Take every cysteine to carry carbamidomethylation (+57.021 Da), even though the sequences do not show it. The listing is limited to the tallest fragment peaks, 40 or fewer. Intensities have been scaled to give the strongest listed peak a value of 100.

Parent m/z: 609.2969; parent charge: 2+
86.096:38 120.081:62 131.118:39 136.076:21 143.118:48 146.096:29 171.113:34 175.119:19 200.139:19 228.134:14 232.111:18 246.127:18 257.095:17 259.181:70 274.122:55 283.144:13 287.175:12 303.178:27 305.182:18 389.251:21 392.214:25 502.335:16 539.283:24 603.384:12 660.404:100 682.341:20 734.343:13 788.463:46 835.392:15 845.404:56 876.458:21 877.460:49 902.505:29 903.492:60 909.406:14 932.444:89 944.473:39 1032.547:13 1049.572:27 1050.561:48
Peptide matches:
1. LCVYE(+14.02)FSTGK [90%]
PTMs: methylation on E5
Elemental formula: C55H84N12O17S
Theoretical neutral mass: 1216.5798 Da
Precursor error: -0.5 ppm
Share of listed intensity explained: 29%
Backbone bonds with an ion: 6 of 9
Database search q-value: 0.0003
Stretches of unproven order: L1-C2, T8-K10
Ions assigned:
86.10,immonium L/I
120.08,immonium F
136.08,immonium Y
246.13,a2
274.12,b2
305.18,y3
392.21,y4
539.28,y5
682.34,y6
845.40,y7
944.47,y8

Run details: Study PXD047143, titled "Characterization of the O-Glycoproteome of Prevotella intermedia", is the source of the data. The sample derives from Prevotella intermedia ATCC 25611 = DSM 20706. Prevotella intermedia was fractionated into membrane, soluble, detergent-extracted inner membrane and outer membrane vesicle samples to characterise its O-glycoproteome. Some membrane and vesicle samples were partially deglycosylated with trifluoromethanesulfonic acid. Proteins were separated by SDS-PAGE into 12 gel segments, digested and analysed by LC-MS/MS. Protease for the digest: trypsin. Instrument for these spectra: Orbitrap Fusion Lumos.